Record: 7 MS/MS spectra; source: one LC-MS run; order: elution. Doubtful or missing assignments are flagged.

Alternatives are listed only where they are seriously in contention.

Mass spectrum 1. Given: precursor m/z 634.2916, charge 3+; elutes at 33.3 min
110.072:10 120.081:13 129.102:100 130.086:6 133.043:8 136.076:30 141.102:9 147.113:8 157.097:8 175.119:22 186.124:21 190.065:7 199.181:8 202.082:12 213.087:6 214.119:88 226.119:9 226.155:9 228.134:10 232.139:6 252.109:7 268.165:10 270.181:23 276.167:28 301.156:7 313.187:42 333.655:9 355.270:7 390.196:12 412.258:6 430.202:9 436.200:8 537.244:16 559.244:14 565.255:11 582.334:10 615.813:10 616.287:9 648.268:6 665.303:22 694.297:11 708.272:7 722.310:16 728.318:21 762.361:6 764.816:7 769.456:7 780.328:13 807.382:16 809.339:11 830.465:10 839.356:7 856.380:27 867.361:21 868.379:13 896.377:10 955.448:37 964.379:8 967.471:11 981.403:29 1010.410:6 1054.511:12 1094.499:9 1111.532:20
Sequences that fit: {"[Carbamidomethyl]-C[Carbamidomethyl]KQGYILNSDQTTC[Carbamidomethyl]R": 0.45, "C[Carbamidomethyl]K[Carbamidomethyl]QGYILNSDQTTC[Carbamidomethyl]R": 0.20}
The doubt is over which residue is modified.
Annotation, taking the likeliest candidate: {"y1": 175.119, "y3": 436.200, "y4": 537.244, "y5": 665.303, "y6": 780.328, "y7": 867.361, "y8": 981.403, "y9": 1094.499, "b5": 694.297, "b6": 807.382, "y8-NH3": 964.379, "a1": 190.065, "Imm-C(cam)": 133.043, "Imm-Y": 136.076}

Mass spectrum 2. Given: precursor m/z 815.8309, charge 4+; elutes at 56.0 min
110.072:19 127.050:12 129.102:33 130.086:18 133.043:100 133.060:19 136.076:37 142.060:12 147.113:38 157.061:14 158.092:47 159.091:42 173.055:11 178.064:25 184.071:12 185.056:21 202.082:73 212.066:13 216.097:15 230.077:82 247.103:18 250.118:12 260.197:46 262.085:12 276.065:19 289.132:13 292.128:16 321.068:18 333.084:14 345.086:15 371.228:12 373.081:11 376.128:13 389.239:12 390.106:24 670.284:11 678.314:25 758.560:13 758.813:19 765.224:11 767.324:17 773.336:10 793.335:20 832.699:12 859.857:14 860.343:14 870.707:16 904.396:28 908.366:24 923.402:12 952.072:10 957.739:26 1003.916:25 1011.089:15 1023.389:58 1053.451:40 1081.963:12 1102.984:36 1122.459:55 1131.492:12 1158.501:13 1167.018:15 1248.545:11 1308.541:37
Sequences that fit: {"[Carbamidomethyl]-GDC[Carbamidomethyl]C[Carbamidomethyl]TNYQVVC[Carbamidomethyl]KGESHWVDDDC[Carbamidomethyl]EEIK": 0.65, "GD[Carbamidomethyl]C[Carbamidomethyl]C[Carbamidomethyl]TNYQVVC[Carbamidomethyl]KGESHWVDDDC[Carbamidomethyl]EEIK": 0.05}
The doubt is over which residue is modified.
Annotation, taking the likeliest candidate: {"y1": 147.113, "y2": 260.197, "y3": 389.239, "y5": 678.314, "y6": 793.335, "y7": 908.366, "y8": 1023.389, "y9": 1122.459, "y10": 1308.541, "y14++": 859.857, "y16++": 1003.916, "y17++": 1053.451, "y18++": 1102.984, "y19++": 1167.018, "y20++": 1248.545, "y20+++": 832.699, "y21+++": 870.707, "y22+++": 904.396, "y23+++": 957.739, "y24+++": 1011.089, "y24++++": 758.560, "b2": 230.077, "b3": 390.106, "b6": 765.224, "y1-H2O": 129.102, "y1-NH3": 130.086, "y3-H2O": 371.228, "y19-NH3++": 1158.501, "b2-H2O": 212.066, "a2": 202.082, "TN internal": 216.097, "C[Carbamidomethyl]T internal": 262.085, "DC[Carbamidomethyl] internal": 276.065, "C[Carbamidomethyl]K internal": 289.132, "YQ internal": 292.128, "C[Carbamidomethyl]C[Carbamidomethyl] internal": 321.068, "C[Carbamidomethyl]TN internal": 376.128, "Imm-H": 110.072, "Imm-C(cam)": 133.043, "Imm-Y": 136.076, "Imm-W": 159.091, "y24++++ M+1": 758.813}

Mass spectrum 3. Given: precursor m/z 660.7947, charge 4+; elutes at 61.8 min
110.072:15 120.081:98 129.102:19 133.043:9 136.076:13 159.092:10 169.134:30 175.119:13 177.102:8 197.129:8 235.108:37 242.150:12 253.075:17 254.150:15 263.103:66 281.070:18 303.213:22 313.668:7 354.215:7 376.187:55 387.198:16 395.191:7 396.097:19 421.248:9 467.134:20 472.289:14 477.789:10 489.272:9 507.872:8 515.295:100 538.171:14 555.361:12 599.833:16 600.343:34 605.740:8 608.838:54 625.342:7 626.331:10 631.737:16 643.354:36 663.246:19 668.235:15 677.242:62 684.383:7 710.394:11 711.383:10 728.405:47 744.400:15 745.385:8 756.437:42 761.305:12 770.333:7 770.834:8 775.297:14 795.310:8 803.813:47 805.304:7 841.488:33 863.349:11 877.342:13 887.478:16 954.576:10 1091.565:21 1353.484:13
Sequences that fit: {"C[Pyro-carbamidomethyl]HDAATGVHC[Carbamidomethyl]TC[Carbamidomethyl]PVGFMLQPDRK": 0.75}
Annotation: {"y2": 303.213, "y4": 515.295, "y5": 643.354, "y6": 756.437, "y7": 887.478, "y9": 1091.565, "b2": 281.070, "b3": 396.097, "b4": 467.134, "b5": 538.171, "b8": 795.310, "b12": 1353.484, "b12++": 677.242, "b14++": 775.297, "b15++": 803.813, "b16++": 877.342, "y1-H2O": 129.102, "y5-H2O": 625.342, "y5-NH3": 626.331, "y5-NH3++": 313.668, "b12-H2O++": 668.235, "a2": 253.075, "PV-CO internal": 169.134, "PV internal": 197.129, "LQ internal": 242.150, "PVG internal": 254.150, "Imm-H": 110.072, "Imm-F": 120.081, "Imm-C(cam)": 133.043}

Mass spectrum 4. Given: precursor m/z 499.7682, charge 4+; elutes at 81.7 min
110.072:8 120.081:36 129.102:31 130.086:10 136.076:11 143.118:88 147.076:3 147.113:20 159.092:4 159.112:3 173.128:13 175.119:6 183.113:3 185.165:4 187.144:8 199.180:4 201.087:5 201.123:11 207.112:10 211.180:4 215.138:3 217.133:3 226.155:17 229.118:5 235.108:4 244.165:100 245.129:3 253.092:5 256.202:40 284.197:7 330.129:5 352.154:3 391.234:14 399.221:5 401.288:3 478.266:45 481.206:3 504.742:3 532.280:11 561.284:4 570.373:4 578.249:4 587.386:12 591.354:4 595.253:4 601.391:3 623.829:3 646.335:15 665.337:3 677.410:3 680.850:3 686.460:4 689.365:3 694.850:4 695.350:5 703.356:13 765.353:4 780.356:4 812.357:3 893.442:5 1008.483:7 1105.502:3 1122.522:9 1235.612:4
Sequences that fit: {"[Carbamidomethyl]-IIDKNGIHDLDNISFPK": 0.75}
Annotation: {"y1": 147.113, "y2": 244.165, "y3": 391.234, "y4": 478.266, "y5": 591.354, "b2": 284.197, "b3": 399.221, "b9++": 532.280, "b11++": 646.335, "b12++": 703.356, "y1-H2O": 129.102, "y1-NH3": 130.086, "y2-H2O": 226.155, "b12-NH3++": 694.850, "a1": 143.118, "a2": 256.202, "IS-CO internal": 173.128, "IS-H2O internal": 183.113, "IS internal": 201.123, "SF-CO internal": 207.112, "FP-CO internal": 217.133, "ID internal": 229.118, "SF internal": 235.108, "FP internal": 245.129, "HD internal": 253.092, "HDLD internal": 481.206, "Imm-H": 110.072, "Imm-F": 120.081, "b12-NH3++ M+1": 695.350}

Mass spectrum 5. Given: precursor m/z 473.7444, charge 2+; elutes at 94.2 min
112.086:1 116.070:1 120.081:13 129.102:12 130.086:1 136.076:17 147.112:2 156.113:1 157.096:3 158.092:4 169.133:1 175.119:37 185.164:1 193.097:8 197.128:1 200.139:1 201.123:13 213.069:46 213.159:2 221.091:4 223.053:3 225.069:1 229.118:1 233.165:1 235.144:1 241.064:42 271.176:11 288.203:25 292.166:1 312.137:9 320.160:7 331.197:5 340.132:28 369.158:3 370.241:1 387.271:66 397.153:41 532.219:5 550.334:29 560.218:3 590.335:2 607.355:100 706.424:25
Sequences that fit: {"C[Pyro-carbamidomethyl]PVGYVLR": 0.75}
Annotation: {"y1": 175.119, "y2": 288.203, "y3": 387.271, "y4": 550.334, "y5": 607.355, "y6": 706.424, "b2": 241.064, "b3": 340.132, "b4": 397.153, "b5": 560.218, "y1-NH3": 158.092, "y2-NH3": 271.176, "y3-NH3": 370.241, "y5-NH3": 590.335, "b2-H2O": 223.053, "a2": 213.069, "a3": 312.137, "a4": 369.158, "a5": 532.219, "VG-CO internal": 129.102, "VG internal": 157.096, "PV-CO internal": 169.133, "VL-CO internal": 185.164, "GY-CO internal": 193.097, "PV internal": 197.128, "VL internal": 213.159, "GY internal": 221.091, "VGY internal": 320.160, "Imm-R-NH3": 112.086, "Imm-Y": 136.076}

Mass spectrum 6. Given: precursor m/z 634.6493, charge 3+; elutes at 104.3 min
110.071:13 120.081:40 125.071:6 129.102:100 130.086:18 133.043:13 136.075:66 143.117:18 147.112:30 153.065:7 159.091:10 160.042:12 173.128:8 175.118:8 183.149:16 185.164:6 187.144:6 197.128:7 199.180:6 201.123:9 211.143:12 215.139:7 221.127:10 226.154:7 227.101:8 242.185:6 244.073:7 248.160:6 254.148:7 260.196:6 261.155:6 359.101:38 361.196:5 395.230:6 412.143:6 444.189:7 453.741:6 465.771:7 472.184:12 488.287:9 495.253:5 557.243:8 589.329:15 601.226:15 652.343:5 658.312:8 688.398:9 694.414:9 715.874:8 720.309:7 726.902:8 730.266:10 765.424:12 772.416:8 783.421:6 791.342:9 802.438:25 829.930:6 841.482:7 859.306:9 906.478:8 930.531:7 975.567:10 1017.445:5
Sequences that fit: {"[Delta:H(2)C(2)]-C[Carbamidomethyl]GDLEEELKNVTNNLK": 0.90}
Backbone bonds with an ion: 12 of 15 | Protein's organism: Homo sapiens
Annotation: {"y1": 147.112, "y2": 260.196, "y5": 589.329, "y6": 688.398, "y7": 802.438, "y8": 930.531, "y8++": 465.771, "y12++": 715.874, "y13++": 772.416, "y14++": 829.930, "b2": 244.073, "b3": 359.101, "b4": 472.184, "b5": 601.226, "b6": 730.266, "b7": 859.306, "y1-H2O": 129.102, "y1-NH3": 130.086, "y2-H2O": 242.185, "a4": 444.189, "Imm-C(cam)": 133.043}

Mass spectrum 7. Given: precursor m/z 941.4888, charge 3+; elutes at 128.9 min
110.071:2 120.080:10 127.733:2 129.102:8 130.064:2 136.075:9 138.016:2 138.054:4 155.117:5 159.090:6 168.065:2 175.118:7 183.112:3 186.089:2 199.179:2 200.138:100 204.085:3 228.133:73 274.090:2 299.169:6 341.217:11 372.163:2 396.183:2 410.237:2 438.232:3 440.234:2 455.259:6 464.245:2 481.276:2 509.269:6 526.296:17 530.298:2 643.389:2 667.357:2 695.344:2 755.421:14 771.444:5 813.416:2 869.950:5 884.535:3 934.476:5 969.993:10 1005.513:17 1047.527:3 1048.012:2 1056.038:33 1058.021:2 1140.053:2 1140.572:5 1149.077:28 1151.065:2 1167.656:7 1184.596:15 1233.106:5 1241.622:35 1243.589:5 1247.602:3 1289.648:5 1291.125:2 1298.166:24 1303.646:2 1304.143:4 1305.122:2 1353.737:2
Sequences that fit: {"[Carbamidomethyl]-GLINAWTAAENDRWPWIQINLQR": 0.65}
Annotation: {"y1": 175.118, "y4": 530.298, "y5": 643.389, "y6": 771.444, "y7": 884.535, "y9": 1167.656, "y10": 1353.737, "y11++": 755.421, "y13++": 869.950, "y14++": 934.476, "y15++": 969.993, "y16++": 1005.513, "y17++": 1056.038, "y18++": 1149.077, "y19++": 1184.596, "y20++": 1241.622, "y21++": 1298.166, "b2": 228.133, "b3": 341.217, "b4": 455.259, "b5": 526.296, "b7": 813.416, "y17-NH3++": 1047.527, "y18-NH3++": 1140.572, "y20-NH3++": 1233.106, "y21-NH3++": 1289.648, "b4-NH3": 438.232, "b5-NH3": 509.269, "b6-NH3": 695.344, "a2": 200.138, "INA internal": 299.169, "NAW internal": 372.163, "Imm-W": 159.090}

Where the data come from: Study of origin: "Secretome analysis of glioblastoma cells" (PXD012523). Species sampled: Homo sapiens. Sample conditions: strain: LN308 glioblastoma cell line; material: conditioned medium (secretome); medium: serum-free DMEM; extract: ethanol-precipitated proteins, tryptic digest. Enzyme used for proteolysis: trypsin. The fragmentation method was HCD, and the measurements were made on Q Exactive.